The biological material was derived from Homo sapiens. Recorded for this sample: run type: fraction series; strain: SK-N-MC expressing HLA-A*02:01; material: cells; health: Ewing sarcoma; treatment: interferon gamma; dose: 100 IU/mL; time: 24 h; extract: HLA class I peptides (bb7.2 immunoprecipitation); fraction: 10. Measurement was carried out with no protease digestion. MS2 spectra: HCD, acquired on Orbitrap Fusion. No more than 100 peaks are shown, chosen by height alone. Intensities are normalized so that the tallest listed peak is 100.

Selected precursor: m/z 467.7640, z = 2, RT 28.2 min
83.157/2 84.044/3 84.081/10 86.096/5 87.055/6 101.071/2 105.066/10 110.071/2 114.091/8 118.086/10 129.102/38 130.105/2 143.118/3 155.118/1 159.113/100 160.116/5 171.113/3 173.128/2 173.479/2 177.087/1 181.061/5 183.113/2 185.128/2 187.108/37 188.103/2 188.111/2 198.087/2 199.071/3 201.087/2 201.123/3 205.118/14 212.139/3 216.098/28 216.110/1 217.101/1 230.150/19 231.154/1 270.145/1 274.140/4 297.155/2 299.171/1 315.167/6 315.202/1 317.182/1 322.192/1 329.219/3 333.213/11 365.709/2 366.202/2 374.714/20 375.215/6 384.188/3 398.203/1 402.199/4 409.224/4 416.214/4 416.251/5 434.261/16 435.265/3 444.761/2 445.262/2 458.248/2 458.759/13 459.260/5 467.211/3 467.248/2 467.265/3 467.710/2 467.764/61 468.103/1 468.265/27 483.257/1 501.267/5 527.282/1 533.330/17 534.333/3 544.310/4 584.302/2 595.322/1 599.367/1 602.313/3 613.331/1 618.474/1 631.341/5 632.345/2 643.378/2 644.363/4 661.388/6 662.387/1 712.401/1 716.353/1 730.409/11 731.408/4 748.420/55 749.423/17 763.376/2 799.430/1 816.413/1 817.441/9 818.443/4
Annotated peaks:
84.044,imm. Q-NH3
84.081,imm. K-NH3
101.071,imm. Q
118.086,y_1
159.113,a_2
160.116,a_2 13C
173.128,VT-CO internal
183.113,VT-H2O internal
187.108,b_2
188.103,SQ-CO internal
188.111,b_2 13C
198.087,SQ-H2O internal
201.123,VT internal
205.118,y_2
212.139,TK-H2O internal
216.098,SQ internal
217.101,SQ internal 13C
230.150,TK internal
231.154,TK internal 13C
274.140,b_3
297.155,VSQ-H2O internal
299.171,TKS-H2O internal
315.167,VSQ internal
315.202,y_3-H2O
317.182,TKS internal
322.192,y_6-H2O 2+
329.219,VTK internal
333.213,y_3
365.709,b_7 2+
366.202,y_7-NH3 2+
374.714,y_7 2+
375.215,y_7 2+ 13C
384.188,b_4-H2O
402.199,b_4
409.224,b_8 2+
416.214,SQVT internal
416.251,y_4-H2O
434.261,y_4
435.265,y_4 13C
458.759,precursor-H2O 2+
459.260,precursor-H2O 2+ 13C
467.764,precursor 2+
468.265,precursor 2+ 13C
483.257,b_5-H2O
501.267,b_5
533.330,y_5
534.333,y_5 13C
584.302,b_6-H2O
602.313,b_6
643.378,y_6-H2O
644.363,y_6-NH3
661.388,y_6
662.387,y_6 13C
712.401,b_7-H2O
730.409,b_7
731.408,b_7 13C
748.420,y_7
749.423,y_7 13C
799.430,b_8-H2O
817.441,b_8
818.443,b_8 13C
First choice: SVSQVTKSV, 99%
Elemental formula: C39H71N11O15 | Calculated monoisotopic mass: 933.5131 Da | Error: +0.4 ppm | Explained intensity: 82% | Backbone bonds with an ion: 7 of 8 | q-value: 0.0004 | Source protein: Targeting protein for Xklp2 (TPX2, Q9ULW0) | Protein's organism: Homo sapiens | Order not fixed by the main ion series: S1-V2